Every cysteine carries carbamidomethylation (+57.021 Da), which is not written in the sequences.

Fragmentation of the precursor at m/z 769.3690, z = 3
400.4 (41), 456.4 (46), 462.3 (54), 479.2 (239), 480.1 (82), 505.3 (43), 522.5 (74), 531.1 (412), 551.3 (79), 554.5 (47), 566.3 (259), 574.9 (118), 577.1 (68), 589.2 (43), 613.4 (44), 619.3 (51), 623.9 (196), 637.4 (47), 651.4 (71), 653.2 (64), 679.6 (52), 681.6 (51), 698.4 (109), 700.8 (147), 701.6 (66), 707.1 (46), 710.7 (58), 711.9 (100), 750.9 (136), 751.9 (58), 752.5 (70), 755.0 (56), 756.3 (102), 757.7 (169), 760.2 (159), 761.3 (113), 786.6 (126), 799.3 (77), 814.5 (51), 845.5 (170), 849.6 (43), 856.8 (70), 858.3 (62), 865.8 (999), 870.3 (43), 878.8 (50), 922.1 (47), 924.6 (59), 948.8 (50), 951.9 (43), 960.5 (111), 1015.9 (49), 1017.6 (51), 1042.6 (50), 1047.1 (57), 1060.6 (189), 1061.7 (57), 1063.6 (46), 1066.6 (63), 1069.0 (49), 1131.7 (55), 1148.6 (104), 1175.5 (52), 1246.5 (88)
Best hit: AGS[Phospho]PAITGGPASQAPNGLQFQTR
Match probability: 98%
Close rivals: n/a
Mods: phosphorylation on S3
Monoisotopic mass: 2305.0852 Da
Error: -0.0 ppm
Intensity explained: 55%
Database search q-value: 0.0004
Interpreted peaks:
mz,ion
479.2,b6-H3PO4
480.1,b6-H3PO4 13C
531.1,y9++
551.3,y4
566.3,y10++
574.9,b14-H3PO4++
577.1,b6
637.4,b8-H3PO4
757.7,b17++ or y14++
786.6,y15++
849.6,y7
865.8,y17++
922.1,y18++
960.5,b11
1017.6,b22-H3PO4++
1042.6,y9-H2O
1060.6,y9
1061.7,y9 13C
1066.6,b22++
1069.0,y22-H3PO4++
1131.7,y10
1148.6,b14-H3PO4
1175.5,b13
1246.5,b14

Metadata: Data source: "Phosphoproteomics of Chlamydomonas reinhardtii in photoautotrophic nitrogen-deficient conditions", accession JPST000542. Sample conditions: organism: Chlamydomonas reinhardtii; material: cells; genotype: wild type; medium: photoautotrophic, nitrogen-deficient, air with 5% CO2. enzyme=trypsin. Mass spectrometer: LTQ Orbitrap. Fragment tolerance: 0.5 m/z.